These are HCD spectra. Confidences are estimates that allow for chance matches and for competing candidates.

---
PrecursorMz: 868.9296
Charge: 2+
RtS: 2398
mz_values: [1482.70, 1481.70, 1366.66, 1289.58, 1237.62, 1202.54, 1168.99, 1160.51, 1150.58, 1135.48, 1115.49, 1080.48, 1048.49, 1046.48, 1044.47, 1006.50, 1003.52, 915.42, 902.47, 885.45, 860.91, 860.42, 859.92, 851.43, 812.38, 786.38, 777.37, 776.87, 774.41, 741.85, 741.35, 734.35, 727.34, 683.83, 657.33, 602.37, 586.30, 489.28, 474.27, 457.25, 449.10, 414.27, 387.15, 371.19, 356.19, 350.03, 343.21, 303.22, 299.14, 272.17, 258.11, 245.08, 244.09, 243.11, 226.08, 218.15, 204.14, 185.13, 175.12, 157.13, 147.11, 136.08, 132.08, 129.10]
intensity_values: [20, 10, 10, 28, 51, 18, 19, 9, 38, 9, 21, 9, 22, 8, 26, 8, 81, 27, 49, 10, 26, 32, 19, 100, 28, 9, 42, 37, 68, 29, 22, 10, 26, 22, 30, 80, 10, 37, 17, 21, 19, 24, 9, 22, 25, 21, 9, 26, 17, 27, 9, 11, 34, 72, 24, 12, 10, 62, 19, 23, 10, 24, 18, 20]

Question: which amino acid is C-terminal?
Lysine, symbol K.

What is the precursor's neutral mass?
Subtract 1.00728 from the m/z and multiply the result by 2: 1735.845 Da.

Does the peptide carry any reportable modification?
No, nothing to report.

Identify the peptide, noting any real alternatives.
IAADESFTQGDLGERK [confident, 99%]

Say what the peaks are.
{"129.10": "y1-H2O", "147.11": "y1", "157.13": "a2", "185.13": "b2", "245.08": "internal DE", "258.11": "internal AAD", "303.22": "y2", "371.19": "b4", "387.15": "internal AADE", "489.28": "y4", "602.37": "y5", "683.83": "y12^2+", "734.35": "b7", "741.35": "y13^2+", "741.85": "y13^2+ isotope", "774.41": "y7", "776.87": "y14^2+", "777.37": "y14^2+ isotope", "812.38": "y15^2+", "859.92": "prec-H2O^2+", "860.42": "prec-NH3^2+", "885.45": "y8-NH3", "902.47": "y8", "1003.52": "y9", "1135.48": "b11", "1150.58": "y10", "1237.62": "y11", "1366.66": "y12", "1481.70": "y13"}

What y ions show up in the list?
y1, y2, y4, y5, y7, y8, y9, y10, y11, y12, y13, y14 and y15.